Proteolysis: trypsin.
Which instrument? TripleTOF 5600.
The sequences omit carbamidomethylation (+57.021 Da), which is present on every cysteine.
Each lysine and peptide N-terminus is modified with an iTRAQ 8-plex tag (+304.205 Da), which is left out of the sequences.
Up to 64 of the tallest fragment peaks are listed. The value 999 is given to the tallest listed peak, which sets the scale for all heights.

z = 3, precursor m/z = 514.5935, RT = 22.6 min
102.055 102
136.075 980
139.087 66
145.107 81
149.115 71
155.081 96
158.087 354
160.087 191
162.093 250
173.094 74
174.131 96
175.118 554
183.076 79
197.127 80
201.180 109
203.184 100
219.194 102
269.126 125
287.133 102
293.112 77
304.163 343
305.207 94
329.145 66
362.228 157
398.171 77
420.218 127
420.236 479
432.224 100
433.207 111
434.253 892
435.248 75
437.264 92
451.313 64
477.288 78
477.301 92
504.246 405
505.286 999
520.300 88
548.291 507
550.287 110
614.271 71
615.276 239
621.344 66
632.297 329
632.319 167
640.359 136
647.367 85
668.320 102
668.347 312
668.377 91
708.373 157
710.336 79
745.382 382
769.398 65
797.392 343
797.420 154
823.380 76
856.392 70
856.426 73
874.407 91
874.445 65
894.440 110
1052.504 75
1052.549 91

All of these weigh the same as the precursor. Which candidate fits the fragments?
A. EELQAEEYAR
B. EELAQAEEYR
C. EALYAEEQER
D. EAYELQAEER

It's D: EAYELQAEER. How many b and y ions match? 2 for A, 2 for B, 5 for C and 10 for D.

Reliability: 99%
Fragment ions: b2 (505.29), Y immonium (136.08), b1 (434.25), y1 (175.12), y4 (504.25), y6 (745.38), y2 (304.16), b4 (797.39), y5 (632.30), b3 (668.35), y5-NH3 (615.28), a3 (640.36), y3 (433.21), y2-NH3 (287.13), E immonium (102.06), a2 (477.30), y7 (874.41), YE internal (293.11), y7-H2O (856.43), QAE internal (329.15), a4 (769.40)